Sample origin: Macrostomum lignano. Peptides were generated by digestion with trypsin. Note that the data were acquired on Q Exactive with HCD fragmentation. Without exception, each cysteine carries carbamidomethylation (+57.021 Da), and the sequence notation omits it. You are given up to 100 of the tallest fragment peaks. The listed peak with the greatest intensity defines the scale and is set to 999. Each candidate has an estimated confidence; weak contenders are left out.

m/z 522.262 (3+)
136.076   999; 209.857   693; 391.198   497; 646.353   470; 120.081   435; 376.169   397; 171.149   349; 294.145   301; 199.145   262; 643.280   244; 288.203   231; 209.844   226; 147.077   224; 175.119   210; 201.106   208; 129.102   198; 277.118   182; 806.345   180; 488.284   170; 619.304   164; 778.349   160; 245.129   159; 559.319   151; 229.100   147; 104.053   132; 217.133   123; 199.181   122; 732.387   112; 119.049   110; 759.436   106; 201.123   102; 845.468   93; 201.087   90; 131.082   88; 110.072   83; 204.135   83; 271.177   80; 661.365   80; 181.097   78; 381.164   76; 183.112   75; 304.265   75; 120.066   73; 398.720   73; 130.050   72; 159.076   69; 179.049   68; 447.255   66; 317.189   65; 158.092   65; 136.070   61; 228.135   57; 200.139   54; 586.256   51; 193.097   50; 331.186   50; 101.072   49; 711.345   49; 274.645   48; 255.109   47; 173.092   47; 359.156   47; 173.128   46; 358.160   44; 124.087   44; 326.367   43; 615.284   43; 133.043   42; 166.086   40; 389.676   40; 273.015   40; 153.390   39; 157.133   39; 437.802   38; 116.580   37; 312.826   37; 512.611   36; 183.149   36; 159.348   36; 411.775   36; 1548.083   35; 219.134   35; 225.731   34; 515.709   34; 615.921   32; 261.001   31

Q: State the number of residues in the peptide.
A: It contains 14 residues.

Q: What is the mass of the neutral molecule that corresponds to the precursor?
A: Subtract 1.00728 from the m/z and multiply the result by 3: 1563.764 Da.

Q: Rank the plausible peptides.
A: DREGQGYISAAELR (prob. 99%)

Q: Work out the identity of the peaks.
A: [(101.072, "immonium Q"), (136.076, "immonium Y"), (158.092, "y1-NH3"), (175.119, "y1"), (255.109, "b2-NH3"), (271.177, "y2-NH3"), (288.203, "y2"), (359.156, "int. SAAE"), (488.284, "y4"), (559.319, "y5"), (586.256, "b5"), (615.284, "a6"), (643.280, "b6"), (646.353, "y6"), (759.436, "y7"), (778.349, "a7"), (806.345, "b7")]

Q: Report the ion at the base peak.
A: Assignment for m/z 136.076: immonium Y, i.e. the immonium ion of tyrosine.

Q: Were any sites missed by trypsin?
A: Cleavage did not occur after R2; the total is 1.